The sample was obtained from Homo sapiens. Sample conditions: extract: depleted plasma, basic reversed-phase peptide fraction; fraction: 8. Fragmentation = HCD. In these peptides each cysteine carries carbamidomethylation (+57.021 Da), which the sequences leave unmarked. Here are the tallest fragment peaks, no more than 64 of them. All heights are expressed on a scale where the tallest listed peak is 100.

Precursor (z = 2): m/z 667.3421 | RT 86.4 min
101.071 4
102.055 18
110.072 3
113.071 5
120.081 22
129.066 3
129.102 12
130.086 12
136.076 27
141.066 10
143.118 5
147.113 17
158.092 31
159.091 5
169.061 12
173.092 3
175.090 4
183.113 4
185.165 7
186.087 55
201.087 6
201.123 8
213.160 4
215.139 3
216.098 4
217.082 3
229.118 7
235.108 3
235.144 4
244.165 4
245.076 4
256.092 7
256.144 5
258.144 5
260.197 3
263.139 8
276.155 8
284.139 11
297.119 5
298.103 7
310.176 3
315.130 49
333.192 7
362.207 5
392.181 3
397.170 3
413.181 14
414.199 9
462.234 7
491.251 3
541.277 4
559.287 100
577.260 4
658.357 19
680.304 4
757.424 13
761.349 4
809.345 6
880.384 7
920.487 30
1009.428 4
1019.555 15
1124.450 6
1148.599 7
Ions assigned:
102.055: Imm-E
129.102: y1-H2O+
130.086: y1-NH3+
136.076: Imm-Y
147.113: y1+
158.092: a2+
159.091: Imm-W
169.061: b2-NH3+
173.092: internal AE-CO
186.087: b2+
201.087: internal AE
201.123: internal EV-CO
229.118: internal EV
235.144: internal VY-CO
256.144: internal PW-CO
258.144: y2-H2O+
263.139: internal VY
276.155: y2+
284.139: internal PW
297.119: b3-H2O+
298.103: b3-NH3+
315.130: b3+
362.207: internal VYV
392.181: internal EVY
397.170: b4-NH3+
413.181: internal PWE
414.199: b4+
462.234: y3+
491.251: internal EVYV
541.277: y4-H2O+
559.287: y4+
577.260: b5+
658.357: y5+
757.424: y6+
920.487: y7+
1019.555: y8+
1148.599: y9+
Candidates:
* NAEVYVVPWEK | very high, 99%
Modifications: none | Molecular formula: C63H92N14O18 | Monoisotopic mass: 1332.6714 Da | Precursor error: -1.3 ppm | Source protein: Kininogen-1 (KNG1, P01042) | Protein positions: 352-362 | Species: Homo sapiens | Neutral mass: 1332.670 Da | Order not shown by the fragments: N1-A2